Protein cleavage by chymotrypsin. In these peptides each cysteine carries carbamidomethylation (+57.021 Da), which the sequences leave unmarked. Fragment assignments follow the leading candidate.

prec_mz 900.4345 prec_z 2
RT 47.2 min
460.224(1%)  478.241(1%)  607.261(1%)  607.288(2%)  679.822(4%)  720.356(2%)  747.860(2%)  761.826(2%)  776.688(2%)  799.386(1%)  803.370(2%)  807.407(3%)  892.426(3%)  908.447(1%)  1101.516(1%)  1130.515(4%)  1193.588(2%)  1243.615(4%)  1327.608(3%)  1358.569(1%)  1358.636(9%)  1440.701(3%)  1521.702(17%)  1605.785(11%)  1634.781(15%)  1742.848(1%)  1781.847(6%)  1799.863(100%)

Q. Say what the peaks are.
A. 807.407 = y6, 908.447 = y7 +T, 1193.588 = y10 +GDI, 1605.785 = y14, 1742.848 = y15 +H, 478.241 = b5, 607.288 = b6 +E, 892.426 = b9 +GDI, 1130.515 = b11 +TH, 1243.615 = b12 +I, 1358.636 = b13 +D, 679.822 = b13++, 1521.702 = b14 +Y, 1634.781 = b15 +L, 460.224 = b5-H2O, 1799.863 = prec

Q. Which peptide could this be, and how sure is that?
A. GHPSVEGDITHIDYLF
ID confidence: firm, 99%